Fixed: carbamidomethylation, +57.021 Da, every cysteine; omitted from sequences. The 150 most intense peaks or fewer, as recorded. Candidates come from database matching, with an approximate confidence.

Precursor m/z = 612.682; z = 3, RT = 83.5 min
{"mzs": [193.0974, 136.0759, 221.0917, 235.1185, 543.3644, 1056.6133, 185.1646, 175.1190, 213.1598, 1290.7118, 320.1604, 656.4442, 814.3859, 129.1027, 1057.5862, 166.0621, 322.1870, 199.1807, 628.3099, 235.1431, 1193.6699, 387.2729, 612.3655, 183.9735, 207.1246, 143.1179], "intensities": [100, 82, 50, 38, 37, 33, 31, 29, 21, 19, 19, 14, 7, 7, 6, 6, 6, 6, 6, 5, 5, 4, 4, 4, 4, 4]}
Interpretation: GYVLIPHGDEVIGVVLR
Confidence: very strong
Molecular formula: C85H138N22O23 | Calculated monoisotopic mass: 1835.0305 Da | Intensity explained: 89% | Bonds covered: 9 of 16 | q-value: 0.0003 | Residues whose order the peaks leave open: G1-Y2, G8-V11, G13-V14, V15-L16
Fragment assignments: y1+ = 175.1190, y3+ = 387.2729, y5+ = 543.3644, y6+ = 656.4442, y10+ = 1056.6133, y11+ = 1193.6699, y12+ = 1290.7118, b2+ = 221.0917, b3+ = 320.1604, a2+ = 193.0974, VL-CO internal = 185.1646, PH-CO internal = 207.1246, VL internal = 213.1598, PH internal = 235.1185, Imm-Y = 136.0759

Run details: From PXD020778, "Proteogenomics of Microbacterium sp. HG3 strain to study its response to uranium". The analysed material came from Microbacterium sp. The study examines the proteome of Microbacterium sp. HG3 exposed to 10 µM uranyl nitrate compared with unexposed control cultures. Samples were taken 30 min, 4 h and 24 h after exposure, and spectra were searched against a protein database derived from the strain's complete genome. Experimental condition: strain: HG3. The digesting enzyme was trypsin. Instrument = Q Exactive HF.